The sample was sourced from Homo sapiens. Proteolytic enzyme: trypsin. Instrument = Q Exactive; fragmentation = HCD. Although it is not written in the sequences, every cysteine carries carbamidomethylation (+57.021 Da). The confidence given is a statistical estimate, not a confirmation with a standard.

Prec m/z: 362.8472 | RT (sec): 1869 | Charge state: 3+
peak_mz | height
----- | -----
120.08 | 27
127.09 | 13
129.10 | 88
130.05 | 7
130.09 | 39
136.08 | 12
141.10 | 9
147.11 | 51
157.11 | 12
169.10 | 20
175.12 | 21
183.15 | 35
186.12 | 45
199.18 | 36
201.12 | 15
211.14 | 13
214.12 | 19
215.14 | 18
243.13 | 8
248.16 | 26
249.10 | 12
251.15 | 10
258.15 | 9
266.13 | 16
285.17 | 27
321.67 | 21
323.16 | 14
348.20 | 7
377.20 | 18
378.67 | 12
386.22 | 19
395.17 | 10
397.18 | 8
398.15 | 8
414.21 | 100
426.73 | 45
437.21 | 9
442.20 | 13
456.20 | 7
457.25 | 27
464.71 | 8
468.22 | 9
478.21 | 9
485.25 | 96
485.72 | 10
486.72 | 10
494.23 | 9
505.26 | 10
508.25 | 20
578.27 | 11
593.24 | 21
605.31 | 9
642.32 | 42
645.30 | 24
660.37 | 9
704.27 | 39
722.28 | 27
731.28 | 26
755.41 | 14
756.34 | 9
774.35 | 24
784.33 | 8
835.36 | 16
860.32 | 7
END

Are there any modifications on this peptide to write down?
Nope.

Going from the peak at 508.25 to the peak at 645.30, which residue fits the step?
They sit 137.05 apart, and that matches histidine (H) (residue mass 137.06).

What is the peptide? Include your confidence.
* VNVEHMTEK (99%)

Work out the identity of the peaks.
y1-18: 129.10
y1-17: 130.09
y1: 147.11
a2: 186.12
b2: 214.12
y2-18: 258.15
y5^2+: 323.16
y3: 377.20
y6-18^2+: 378.67
b7-18^2+: 397.18
EHM internal: 398.15
y7^2+: 437.21
y8-17^2+: 485.72
y8^2+: 494.23
y4: 508.25
y5: 645.30
y6-18: 756.34
y6: 774.35

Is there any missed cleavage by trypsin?
It has none.

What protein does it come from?
ATP-dependent 6-phosphofructokinase, liver type (PFKL, P17858), residues 606 to 614.

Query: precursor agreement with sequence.
With a calculated m/z of 362.8465, the error comes to +2.0 ppm.

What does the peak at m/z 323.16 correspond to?
m/z 323.16 is labelled y5^2+, which refers to the last 5 residues (HMTEK), charge 2+.